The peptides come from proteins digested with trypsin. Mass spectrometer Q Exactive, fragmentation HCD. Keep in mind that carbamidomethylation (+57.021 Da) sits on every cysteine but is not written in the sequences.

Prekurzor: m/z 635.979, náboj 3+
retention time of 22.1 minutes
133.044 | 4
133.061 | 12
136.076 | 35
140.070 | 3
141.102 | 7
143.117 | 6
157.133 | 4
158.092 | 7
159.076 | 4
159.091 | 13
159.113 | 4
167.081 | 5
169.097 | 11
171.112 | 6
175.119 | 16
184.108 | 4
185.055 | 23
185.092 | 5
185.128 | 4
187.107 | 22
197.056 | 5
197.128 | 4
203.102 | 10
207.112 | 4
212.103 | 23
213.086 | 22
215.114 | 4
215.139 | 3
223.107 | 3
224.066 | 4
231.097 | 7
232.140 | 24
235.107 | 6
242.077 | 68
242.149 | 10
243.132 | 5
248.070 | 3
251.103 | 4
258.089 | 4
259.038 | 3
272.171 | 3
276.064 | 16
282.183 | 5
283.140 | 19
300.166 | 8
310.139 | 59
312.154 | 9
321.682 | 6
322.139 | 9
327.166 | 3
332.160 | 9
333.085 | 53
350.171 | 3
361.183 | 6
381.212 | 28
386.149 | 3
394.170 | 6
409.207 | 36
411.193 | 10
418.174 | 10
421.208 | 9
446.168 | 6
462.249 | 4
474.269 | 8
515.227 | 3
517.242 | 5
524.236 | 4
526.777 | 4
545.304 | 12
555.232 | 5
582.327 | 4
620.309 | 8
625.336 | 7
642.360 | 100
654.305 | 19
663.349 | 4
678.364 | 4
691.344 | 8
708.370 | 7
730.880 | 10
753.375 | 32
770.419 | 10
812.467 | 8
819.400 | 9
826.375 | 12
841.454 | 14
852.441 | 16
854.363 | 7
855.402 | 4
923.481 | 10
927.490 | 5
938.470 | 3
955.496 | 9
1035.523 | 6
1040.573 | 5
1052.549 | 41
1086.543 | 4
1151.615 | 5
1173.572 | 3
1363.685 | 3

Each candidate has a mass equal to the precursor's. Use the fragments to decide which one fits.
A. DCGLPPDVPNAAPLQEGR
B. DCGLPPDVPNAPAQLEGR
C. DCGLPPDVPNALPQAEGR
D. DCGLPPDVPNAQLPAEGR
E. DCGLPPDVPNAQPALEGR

E, DCGLPPDVPNAQPALEGR. Matching b and y ions: 15 for A, 16 for B, 15 for C, 17 for D and 19 for E.

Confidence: 99%
Peak annotations: 175.119 is y1; 232.140 is y2; 361.183 is y3; 474.269 is y4; 545.304 is y5; 642.360 is y6; 321.682 is y6(2+); 770.419 is y7; 841.454 is y8; 955.496 is y9; 1052.549 is y10; 526.777 is y10(2+); 1151.615 is y11; 1363.685 is y13; 730.880 is y14(2+); 276.064 is b2; 333.085 is b3; 446.168 is b4; 854.363 is b8; 158.092 is y1-NH3; 215.114 is y2-NH3; 625.336 is y6-NH3; 938.470 is y9-NH3; 1035.523 is y10-NH3; 248.070 is a2; 418.174 is a4; 826.375 is a8; 282.183 is int. PAL; 283.140 is int. PNA; 310.139 is int. PPD; 312.154 is int. PDV; 409.207 is int. PPDV; 133.044 is Imm-C(cam)